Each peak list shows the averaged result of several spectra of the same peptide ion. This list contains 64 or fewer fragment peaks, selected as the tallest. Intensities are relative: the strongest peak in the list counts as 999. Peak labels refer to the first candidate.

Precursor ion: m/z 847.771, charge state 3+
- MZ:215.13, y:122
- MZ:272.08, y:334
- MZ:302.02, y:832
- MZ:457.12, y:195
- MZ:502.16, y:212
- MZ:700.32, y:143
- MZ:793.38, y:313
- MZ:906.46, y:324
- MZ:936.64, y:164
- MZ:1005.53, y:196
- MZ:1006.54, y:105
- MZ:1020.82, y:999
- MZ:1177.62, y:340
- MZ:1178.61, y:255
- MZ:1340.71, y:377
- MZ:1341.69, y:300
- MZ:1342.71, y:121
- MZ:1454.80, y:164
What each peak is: y2 +PR = 272.08, y7 = 793.38, y8 +L = 906.46, y9 +V = 1005.53, y11 +AT = 1177.62, y12 +Y = 1340.71, y17(2+) = 936.64, y19(2+) +PA = 1020.82, b3 +DAD = 302.02, b5 +AE = 502.16, y9 13C = 1006.54, y11 13C = 1178.61, y12 13C = 1341.69
Top hit: DADAEPALASFLYATVLSHPSLPR [probable, 90%]
Modified residues: none; Monoisotopic mass: 2540.2911 Da; Share of listed intensity explained: 86%; Bond coverage: 9 of 23; Residues the ladder does not order: D1-D3, A4-E5, P6-A7, L8-L12, A14-T15, S18-L22, P23-R24

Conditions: Sample source (organism): Zea mays. MS/MS fragmentation: HCD. MS2 resolution: low (0.5 m/z tolerance).